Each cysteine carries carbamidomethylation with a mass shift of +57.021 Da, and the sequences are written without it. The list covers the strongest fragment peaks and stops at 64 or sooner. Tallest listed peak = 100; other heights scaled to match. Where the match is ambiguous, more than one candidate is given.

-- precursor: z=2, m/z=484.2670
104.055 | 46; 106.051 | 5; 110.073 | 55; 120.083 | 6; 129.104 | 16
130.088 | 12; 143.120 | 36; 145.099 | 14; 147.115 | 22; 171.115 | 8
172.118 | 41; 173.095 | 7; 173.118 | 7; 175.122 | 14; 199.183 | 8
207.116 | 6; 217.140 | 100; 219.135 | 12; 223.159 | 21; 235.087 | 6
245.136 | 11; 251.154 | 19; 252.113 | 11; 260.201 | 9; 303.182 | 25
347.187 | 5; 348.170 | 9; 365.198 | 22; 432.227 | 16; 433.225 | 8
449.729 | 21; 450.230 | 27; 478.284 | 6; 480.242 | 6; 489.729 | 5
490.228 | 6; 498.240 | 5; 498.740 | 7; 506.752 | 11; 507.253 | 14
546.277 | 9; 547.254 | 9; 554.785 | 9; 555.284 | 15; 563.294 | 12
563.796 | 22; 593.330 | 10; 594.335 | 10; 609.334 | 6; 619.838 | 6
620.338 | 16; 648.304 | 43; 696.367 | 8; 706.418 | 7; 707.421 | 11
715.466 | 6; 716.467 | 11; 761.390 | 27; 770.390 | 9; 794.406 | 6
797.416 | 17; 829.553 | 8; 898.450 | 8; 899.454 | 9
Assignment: GITSIDAYK
Posterior probability: 80%
Neutral mass: 966.519 Da
Identified fragments: y1 = 147.115, y5 = 609.334, y6 = 696.367, y7 = 797.416, b2 = 171.115, y1-H2O = 129.104, y1-NH3 = 130.088, a2 = 143.120

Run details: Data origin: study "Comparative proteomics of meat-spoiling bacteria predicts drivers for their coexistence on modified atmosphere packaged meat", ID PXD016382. The sample: material: bacterial cells; medium: meat simulation medium; time: exponential growth phase. Enzyme: trypsin. Fragmentation was carried out by HCD, with Q Exactive HF-X as the instrument.